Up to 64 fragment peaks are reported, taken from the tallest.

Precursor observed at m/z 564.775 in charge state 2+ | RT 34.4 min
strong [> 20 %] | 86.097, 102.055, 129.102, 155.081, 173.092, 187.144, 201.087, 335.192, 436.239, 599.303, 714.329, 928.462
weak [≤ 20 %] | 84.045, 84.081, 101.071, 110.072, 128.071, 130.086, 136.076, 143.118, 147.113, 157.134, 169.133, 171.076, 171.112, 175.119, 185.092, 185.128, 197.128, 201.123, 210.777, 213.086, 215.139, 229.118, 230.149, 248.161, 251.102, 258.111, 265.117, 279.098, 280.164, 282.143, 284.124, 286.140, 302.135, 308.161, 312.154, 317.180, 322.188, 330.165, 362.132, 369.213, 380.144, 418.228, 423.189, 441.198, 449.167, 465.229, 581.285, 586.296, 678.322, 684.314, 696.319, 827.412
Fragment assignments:
y1 +K: 147.113
y2 +T: 248.161
y3 +S: 335.192
y4 +T: 436.239
y5 +Y: 599.303
y6 +D: 714.329
y7 +L: 827.412
y8 +T: 928.462
b2 +AE: 201.087
b3 +T: 302.135
y1-H2O: 129.102
y1-NH3: 130.086
y2-H2O: 230.149
y3-H2O: 317.180
y4-H2O: 418.228
y6-H2O: 696.319
b3-H2O: 284.124
a2: 173.092
internal TL-CO: 187.144
internal TL-H2O: 197.128
internal LD-CO: 201.123
internal TL: 215.139
internal LD: 229.118
internal DY-CO: 251.102
internal YT: 265.117
internal DY: 279.098
internal TLD-H2O: 312.154
internal TLD: 330.165
internal DYT-H2O: 362.132
internal DYT: 380.144
E-H2O immonium: 84.045
K-NH3 immonium: 84.081
L/I immonium: 86.097
E immonium: 102.055
Y immonium: 136.076
Best match: AETLDYTSTK
Match probability: 0.99
Calculated monoisotopic mass: 1127.5346 Da
Matched intensity: 82%
Order not shown by the fragments: A1-E2

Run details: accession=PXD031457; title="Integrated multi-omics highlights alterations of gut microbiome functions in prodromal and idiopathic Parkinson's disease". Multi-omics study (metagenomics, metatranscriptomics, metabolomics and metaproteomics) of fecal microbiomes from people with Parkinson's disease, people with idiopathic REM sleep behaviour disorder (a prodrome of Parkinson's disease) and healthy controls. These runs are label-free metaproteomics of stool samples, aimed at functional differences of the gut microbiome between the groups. Sample details: organism: human gut metagenome; material: feces. The protease used was trypsin. Measurements were performed with Q Exactive HF as the instrument.